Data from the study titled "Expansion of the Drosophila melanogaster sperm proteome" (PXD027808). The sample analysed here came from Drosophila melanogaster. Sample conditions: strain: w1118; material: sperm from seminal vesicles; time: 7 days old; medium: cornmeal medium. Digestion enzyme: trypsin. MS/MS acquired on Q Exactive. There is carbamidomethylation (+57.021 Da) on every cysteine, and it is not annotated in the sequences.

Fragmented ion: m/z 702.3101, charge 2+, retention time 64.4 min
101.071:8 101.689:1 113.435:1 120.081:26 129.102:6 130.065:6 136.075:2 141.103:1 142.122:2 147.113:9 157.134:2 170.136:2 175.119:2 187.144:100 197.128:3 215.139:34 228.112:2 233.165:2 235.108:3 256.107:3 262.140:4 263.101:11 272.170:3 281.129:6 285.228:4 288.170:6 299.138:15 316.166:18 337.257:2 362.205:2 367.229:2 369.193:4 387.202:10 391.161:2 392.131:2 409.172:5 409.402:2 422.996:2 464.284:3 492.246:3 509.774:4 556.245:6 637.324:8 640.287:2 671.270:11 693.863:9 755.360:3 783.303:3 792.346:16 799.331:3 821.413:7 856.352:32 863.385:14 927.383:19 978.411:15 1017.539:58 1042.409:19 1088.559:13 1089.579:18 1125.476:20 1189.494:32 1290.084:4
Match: TLFDAGQDFM(+15.99)DK 99%
Modifications: oxidation on M10
Intensity explained: 58%
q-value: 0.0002
Species: Drosophila melanogaster
Measured neutral mass: 1402.606 Da
Residues the ladder does not order: T1-L2
Ions assigned:
101.071 8 immonium Q
101.689 1 ?
113.435 1 ?
120.081 26 immonium F
129.102 6 y1-H2O
130.065 6 ?
136.075 2 ?
141.103 1 ?
142.122 2 ?
147.113 9 y1
157.134 2 ?
170.136 2 ?
175.119 2 ?
187.144 100 a2
197.128 3 b2-H2O
215.139 34 b2
228.112 2 ?
233.165 2 ?
235.108 3 FD-CO internal
256.107 3 ?
262.140 4 y2
263.101 11 FD internal
272.170 3 ?
281.129 6 ?
285.228 4 ?
288.170 6 ?
299.138 15 ?
316.166 18 ?
337.257 2 ?
362.205 2 b3
367.229 2 ?
369.193 4 ?
387.202 10 ?
391.161 2 y3-H2O
392.131 2 ?
409.172 5 y3
409.402 2 ?
422.996 2 ?
464.284 3 ?
492.246 3 y4-CH4SO
509.774 4 ?
556.245 6 y4
637.324 8 ?
640.287 2 ?
671.270 11 y5
693.863 9 ?
755.360 3 ?
783.303 3 ?
792.346 16 ?
799.331 3 y6
821.413 7 ?
856.352 32 y7
863.385 14 y8-CH4SO
927.383 19 y8
978.411 15 b9-NH3
1017.539 58 ?
1042.409 19 y9
1088.559 13 ?
1089.579 18 ?
1125.476 20 ?
1189.494 32 y10
1290.084 4 ?